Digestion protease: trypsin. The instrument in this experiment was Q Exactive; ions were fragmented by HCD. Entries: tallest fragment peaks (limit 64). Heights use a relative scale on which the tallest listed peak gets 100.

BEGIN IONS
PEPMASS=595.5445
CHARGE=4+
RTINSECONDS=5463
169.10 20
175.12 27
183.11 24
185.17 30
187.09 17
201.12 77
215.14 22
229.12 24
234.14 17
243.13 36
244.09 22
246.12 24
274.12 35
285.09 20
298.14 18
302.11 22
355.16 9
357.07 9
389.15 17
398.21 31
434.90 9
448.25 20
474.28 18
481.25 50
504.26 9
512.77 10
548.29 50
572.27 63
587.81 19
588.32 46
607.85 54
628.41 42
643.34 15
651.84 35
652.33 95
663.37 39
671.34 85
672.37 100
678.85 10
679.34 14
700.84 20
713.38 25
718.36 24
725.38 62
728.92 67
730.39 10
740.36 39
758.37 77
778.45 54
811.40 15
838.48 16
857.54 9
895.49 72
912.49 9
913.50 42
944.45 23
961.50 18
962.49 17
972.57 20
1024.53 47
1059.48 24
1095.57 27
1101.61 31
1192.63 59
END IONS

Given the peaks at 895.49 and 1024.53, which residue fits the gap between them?
It works out to 129.04, which fits glutamate (E) (residue mass 129.04).

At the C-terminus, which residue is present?
Arginine, i.e. R.

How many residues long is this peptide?
20 residues long.

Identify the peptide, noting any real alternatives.
KENAEVSWDQPAEGLHNWIR [almost certain, 99%]

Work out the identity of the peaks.
175.12 → y1+
474.28 → y3+
588.32 → y4+
725.38 → y5+
838.48 → y6+
895.49 → y7+
448.25 → y7++
1024.53 → y8+
512.77 → y8++
1095.57 → y9+
548.29 → y9++
1192.63 → y10+
398.21 → y10+++
718.36 → y12++
811.40 → y13++
572.27 → b5+
671.34 → b6+
758.37 → b7+
944.45 → b8+
1059.48 → b9+
504.26 → y8-NH3++
587.81 → y10-H2O++
651.84 → y11-H2O++
652.33 → y11-NH3++
355.16 → b3-NH3+
740.36 → b7-H2O+
643.34 → a6+
169.10 → internal-PA
201.12 → internal-EV-CO
229.12 → internal-EV
244.09 → internal-EN
246.12 → internal-SW-CO
274.12 → internal-SW
298.14 → internal-PAE
302.11 → internal-WD
389.15 → internal-SWD

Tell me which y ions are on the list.
y1, y3, y4, y5, y6, y7, y8, y9, y10, y12 and y13.

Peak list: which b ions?
b5, b6, b7, b8 and b9.